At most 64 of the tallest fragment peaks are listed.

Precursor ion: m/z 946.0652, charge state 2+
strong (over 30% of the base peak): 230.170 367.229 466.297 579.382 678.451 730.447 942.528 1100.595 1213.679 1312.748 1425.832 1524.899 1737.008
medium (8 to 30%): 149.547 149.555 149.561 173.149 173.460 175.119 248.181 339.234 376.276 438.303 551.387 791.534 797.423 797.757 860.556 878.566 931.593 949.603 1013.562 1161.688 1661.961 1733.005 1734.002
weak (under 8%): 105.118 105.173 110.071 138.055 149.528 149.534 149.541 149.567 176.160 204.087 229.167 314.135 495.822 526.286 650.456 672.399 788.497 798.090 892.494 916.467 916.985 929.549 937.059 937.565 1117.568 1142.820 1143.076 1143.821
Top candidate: [+229.1629]-HVIVLSAPDTVLIER (almost certain, 99%)
PTMs: a TMT 6/10/11-plex tag on the N-terminus; Elemental formula: C83[13C]4H148N21[15N]O24; Monoisotopic mass: 1890.1141 Da; Precursor error: +0.9 ppm; Matched intensity: 75%; Bond coverage: 9 of 14; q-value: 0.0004; Source protein: Adenylate kinase 8 (AK8, Q96MA6); Residues: 160-174; Species: Homo sapiens; Precursor neutral mass: 1890.116 Da
Ion assignments: 110.071 = Imm-H, 175.119 = y1+, 230.170 = whole tag, 314.135 = int PDT, 339.234 = a1+, 367.229 = b1+, 438.303 = a2+, 466.297 = b2+, 526.286 = int PDTVL, 551.387 = a3+, 579.382 = b3+, 650.456 = a4+, 672.399 = b11-H2O++, 678.451 = b4+, 730.447 = y6+, 791.534 = b5+, 860.556 = b6-H2O+, 878.566 = b6+, 931.593 = b7-H2O+, 937.059 = precursor-H2O++, 937.565 = precursor-H2O++ isotope, 942.528 = y8+, 949.603 = b7+, 1013.562 = y9+, 1100.595 = y10+, 1161.688 = b9+, 1213.679 = y11+, 1312.748 = y12+, 1425.832 = y13+, 1524.899 = y14+

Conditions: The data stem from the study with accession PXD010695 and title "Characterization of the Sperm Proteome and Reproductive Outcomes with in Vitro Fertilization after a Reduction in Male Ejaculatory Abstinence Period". Species: Homo sapiens. Recorded for this sample: material: sperm from semen; clinical group: normal. Digestion: trypsin. Run on Orbitrap Fusion, fragmented with HCD.